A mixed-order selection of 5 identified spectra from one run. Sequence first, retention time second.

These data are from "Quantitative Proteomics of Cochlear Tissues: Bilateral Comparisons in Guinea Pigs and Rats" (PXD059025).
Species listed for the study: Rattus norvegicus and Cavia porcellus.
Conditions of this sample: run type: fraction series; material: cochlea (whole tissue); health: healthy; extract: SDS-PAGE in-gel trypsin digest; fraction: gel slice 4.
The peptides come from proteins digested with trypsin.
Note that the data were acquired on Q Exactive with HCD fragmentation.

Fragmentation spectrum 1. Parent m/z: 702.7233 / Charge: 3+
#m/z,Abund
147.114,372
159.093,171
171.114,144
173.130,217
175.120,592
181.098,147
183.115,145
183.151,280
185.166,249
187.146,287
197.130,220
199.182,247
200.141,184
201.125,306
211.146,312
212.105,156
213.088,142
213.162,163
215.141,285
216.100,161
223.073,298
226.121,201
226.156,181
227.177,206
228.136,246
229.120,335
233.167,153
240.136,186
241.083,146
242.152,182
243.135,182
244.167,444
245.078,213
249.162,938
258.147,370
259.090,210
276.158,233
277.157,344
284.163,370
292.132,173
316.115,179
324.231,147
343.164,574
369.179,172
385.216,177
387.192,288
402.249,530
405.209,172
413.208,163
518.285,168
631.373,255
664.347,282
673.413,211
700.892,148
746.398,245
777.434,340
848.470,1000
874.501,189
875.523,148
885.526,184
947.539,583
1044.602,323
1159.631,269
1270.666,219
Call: LYQSTLLQDGLKDLLEEK - 99%
Assigned peaks:
mz,ion
147.114,y1
249.162,a2
258.147,y2-H2O
276.158,y2
277.157,b2
387.192,y3-H2O
518.285,y4
631.373,y5
700.892,y12 2+
746.398,y6
874.501,y7
1044.602,y9
1159.631,y10
1270.666,y11-NH3
Likely interfering peptide: LDNLVAIFDINR (2+, m/z 701.89): y1 175.120, b2 229.120, b3 343.164, y3 402.249, y5 664.347, y6 777.434, y7 848.470, y8 947.539
Eluted at 43.6 min

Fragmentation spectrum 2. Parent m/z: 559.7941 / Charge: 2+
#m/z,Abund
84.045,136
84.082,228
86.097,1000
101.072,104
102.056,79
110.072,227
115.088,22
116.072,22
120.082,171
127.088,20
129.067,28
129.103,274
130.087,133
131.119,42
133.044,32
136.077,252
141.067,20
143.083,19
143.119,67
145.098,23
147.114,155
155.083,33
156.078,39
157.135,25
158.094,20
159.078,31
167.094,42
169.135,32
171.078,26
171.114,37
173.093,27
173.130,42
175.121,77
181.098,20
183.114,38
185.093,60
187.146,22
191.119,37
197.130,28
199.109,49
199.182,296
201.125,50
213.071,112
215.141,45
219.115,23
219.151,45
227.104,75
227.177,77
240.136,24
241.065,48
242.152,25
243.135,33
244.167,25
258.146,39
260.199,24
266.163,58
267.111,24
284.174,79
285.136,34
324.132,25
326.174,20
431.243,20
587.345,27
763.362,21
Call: LLEAC(cam)TFHK - 99%
Assigned peaks:
mz,ion
84.045,imm(E-H2O)
84.082,imm(K-NH3)
86.097,imm(L/I)
102.056,imm(E)
110.072,imm(H)
120.082,imm(F)
129.103,y1-H2O
130.087,y1-NH3
133.044,imm(C(cam))
147.114,y1
199.182,a2
215.141,LE-CO internal
227.177,b2
243.135,LE internal
266.163,y2-H2O
284.174,y2
285.136,FH internal
431.243,y3
763.362,y6
Eluted at 21.4 min

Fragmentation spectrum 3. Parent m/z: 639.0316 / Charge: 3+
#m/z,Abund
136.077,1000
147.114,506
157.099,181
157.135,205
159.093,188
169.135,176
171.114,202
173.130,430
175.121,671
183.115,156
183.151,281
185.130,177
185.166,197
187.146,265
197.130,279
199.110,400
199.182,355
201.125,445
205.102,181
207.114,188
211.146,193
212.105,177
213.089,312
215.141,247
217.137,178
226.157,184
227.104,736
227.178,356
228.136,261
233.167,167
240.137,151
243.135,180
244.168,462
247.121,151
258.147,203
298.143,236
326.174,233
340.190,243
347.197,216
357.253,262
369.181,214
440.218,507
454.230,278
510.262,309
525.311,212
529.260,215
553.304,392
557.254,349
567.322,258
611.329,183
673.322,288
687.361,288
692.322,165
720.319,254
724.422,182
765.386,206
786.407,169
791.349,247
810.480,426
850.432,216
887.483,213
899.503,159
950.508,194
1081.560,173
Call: APEAAIPDVQLPEVQLPK - 99%
Assigned peaks:
mz,ion
147.114,y1
226.157,y2-H2O
244.168,y2
298.143,b3
357.253,y3
369.181,b4
440.218,b5
525.311,a6
553.304,b6
765.386,b8
810.480,y7
Eluted at 39.8 min

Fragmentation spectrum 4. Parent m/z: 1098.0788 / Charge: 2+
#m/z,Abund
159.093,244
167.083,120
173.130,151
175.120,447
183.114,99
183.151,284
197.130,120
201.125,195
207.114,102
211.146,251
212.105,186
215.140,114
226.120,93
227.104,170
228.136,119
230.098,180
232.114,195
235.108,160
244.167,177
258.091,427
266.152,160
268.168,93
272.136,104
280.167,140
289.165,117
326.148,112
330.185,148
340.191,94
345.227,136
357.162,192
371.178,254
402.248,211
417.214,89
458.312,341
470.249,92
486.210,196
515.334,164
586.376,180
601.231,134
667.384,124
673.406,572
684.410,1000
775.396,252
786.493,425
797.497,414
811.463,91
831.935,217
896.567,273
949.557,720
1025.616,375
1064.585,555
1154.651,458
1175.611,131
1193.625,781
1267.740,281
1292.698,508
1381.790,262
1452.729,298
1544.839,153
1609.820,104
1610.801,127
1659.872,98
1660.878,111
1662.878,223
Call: FSISTDYNLEEVLPELGIR - 99%
Assigned peaks:
mz,ion
175.120,y1
207.114,a2
235.108,b2
330.185,b3-H2O
340.191,LPE internal
345.227,y3
417.214,b4-H2O
458.312,y4
667.384,y6-NH3
684.410,y6
797.497,y7
896.567,y8
1025.616,y9
1154.651,y10
1267.740,y11
1381.790,y12
1544.839,y13
1659.872,y14
1660.878,y14 isotope
Eluted at 47.3 min

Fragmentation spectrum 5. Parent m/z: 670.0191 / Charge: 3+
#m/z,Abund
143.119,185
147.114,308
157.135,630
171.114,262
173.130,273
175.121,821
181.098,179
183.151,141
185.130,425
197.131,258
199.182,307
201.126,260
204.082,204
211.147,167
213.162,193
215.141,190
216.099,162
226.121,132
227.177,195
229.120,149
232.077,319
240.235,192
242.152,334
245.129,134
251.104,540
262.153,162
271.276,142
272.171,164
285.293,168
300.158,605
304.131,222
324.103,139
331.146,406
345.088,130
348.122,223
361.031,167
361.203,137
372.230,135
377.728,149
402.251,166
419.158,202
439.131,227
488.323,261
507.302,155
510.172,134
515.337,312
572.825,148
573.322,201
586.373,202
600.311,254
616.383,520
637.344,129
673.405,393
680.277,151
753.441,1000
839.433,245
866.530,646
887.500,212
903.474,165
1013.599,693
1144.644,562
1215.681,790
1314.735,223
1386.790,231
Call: LADYC(cam)AVAMFIHQLLSR - 99%
Assigned peaks:
mz,ion
143.119,AV-CO internal
157.135,a2
171.114,AV internal
173.130,LS-CO internal
175.121,y1
185.130,b2
199.182,LL-CO internal
201.126,LS internal
204.082,C(cam)A-CO internal
227.177,LL internal
232.077,C(cam)A internal
242.152,QL internal
245.129,y2-NH3
262.153,y2
300.158,b3
324.103,YC(cam) internal
331.146,C(cam)AV internal
439.131,DYC(cam) internal
488.323,y4
507.302,y8 2+
510.172,ADYC(cam) internal
572.825,y9 2+
573.322,y9 2+ isotope
616.383,y5
753.441,y6
866.530,y7
1013.599,y8
1144.644,y9
1215.681,y10
1314.735,y11
Eluted at 57.1 min